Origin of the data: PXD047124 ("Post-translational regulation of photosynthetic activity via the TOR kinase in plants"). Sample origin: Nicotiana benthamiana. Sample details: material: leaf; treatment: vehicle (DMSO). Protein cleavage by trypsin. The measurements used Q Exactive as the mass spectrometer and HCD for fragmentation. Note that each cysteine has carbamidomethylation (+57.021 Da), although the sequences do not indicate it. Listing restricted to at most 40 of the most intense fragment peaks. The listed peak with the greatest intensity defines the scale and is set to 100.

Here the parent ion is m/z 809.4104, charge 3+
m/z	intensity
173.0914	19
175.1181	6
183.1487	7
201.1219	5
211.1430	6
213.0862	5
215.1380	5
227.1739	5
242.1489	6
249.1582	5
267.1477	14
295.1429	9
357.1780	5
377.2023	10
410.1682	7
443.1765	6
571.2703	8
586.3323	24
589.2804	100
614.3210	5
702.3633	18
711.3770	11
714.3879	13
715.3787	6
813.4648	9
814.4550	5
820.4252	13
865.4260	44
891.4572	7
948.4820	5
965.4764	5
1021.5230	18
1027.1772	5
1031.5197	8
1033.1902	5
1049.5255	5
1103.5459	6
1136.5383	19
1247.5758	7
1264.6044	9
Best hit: FFDPLSLAGTLQDGVYIPDTEK, almost certain, 99%
Chemical formula: C112H168N24O36
Monoisotopic mass: 2425.2053 Da
Error: +1.7 ppm
Explained intensity: 73%
Bond coverage: 13 of 21
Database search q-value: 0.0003
Protein match: Chlorophyll a-b binding protein, chloroplastic (LOC104221518, A0A1U7W9G7)
Residues: 198-219
Annotation: 183.1487: internal PL-CO, 201.1219: internal LS, 211.1430: internal PL, 213.0862: internal DP, 215.1380: internal TL, 242.1489: internal LQ, 267.1477: a2+, 295.1429: b2+, 357.1780: internal LQD, 377.2023: y3+, 410.1682: b3+, 443.1765: internal PDTE, 571.2703: y5-H2O+, 589.2804: y5+, 702.3633: y6+, 820.4252: b7+, 865.4260: y7+, 891.4572: b8+, 948.4820: b9+, 1021.5230: y9+, 1031.5197: b10-H2O+, 1049.5255: b10+, 1136.5383: y10+, 1247.5758: y11-NH3+, 1264.6044: y11+